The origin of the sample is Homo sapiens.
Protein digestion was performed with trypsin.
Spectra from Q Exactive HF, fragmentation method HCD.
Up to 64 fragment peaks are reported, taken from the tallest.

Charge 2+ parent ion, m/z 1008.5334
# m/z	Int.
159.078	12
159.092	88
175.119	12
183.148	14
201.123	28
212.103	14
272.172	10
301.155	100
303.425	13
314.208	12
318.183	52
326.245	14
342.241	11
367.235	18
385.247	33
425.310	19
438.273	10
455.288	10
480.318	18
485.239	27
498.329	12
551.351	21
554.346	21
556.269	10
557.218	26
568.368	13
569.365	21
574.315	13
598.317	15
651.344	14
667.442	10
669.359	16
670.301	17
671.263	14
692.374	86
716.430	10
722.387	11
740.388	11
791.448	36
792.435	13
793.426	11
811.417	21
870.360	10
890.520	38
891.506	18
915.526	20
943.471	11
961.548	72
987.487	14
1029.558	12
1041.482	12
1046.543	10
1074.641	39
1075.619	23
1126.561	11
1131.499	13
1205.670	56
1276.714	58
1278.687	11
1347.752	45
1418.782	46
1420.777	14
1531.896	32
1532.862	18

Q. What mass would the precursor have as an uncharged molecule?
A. Computed: 2015.052 Da. Method: (m/z − 1.00728) × 2.

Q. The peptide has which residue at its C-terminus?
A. That is leucine or isoleucine (L/I).

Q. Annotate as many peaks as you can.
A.
318.183  y(2)
987.487  y(8)
201.123  b(2)
314.208  b(3)
385.247  b(4)
498.329  b(5)
569.365  b(6)
716.430  b(7)
915.526  b(9)
1029.558  b(10)
367.235  b(4)-H2O
480.318  b(5)-H2O
551.351  b(6)-H2O
557.218  PNSEE internal
670.301  PNSEEI internal
159.092  imm W

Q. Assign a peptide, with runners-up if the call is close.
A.
#1 SILALAFQANPNSEEIWL (prob. 0.99)

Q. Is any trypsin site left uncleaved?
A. No, none.

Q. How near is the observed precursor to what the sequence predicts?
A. The calculated m/z is 1008.5255, so the error is +7.9 ppm.